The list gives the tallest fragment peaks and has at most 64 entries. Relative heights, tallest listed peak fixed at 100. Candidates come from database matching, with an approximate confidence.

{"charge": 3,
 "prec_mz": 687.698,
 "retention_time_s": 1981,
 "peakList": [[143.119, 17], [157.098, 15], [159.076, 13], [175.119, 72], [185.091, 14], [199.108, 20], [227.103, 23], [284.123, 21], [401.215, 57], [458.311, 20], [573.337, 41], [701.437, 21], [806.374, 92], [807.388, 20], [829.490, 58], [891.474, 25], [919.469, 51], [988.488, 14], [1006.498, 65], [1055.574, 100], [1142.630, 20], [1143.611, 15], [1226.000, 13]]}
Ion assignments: y10 at 1055.574 | b7 at 806.374 | y1 at 175.119 | b9 at 1006.498 | y8 at 829.490 | b8 at 919.469 | y5 at 573.337 | a8 at 891.474 | internal-PE at 227.103 | y6 at 701.437 | internal-PEG at 284.123 | y11 at 1142.630 | y4 at 458.311 | internal-PE-CO at 199.108 | internal-SP-CO at 157.098 | internal-SP at 185.091 | b9-H2O at 988.488 | internal-TG at 159.076
Assignment: RYQEATGISPEGAKDVIAR
Est. probability: 0.90
Modifications: none
Monoisotopic mass: 2060.0651 Da
Matched intensity: 85%
Backbone bonds with an ion: 8 of 18
Precursor neutral mass: 2060.072 Da
Stretches of unproven order: R1-G7, P10-E11, G12-A13, V16-A18

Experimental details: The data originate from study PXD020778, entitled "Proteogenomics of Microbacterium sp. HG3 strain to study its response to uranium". Sample: Microbacterium sp. Sample details: strain: HG3. Digestion enzyme: trypsin. Measured on Q Exactive HF.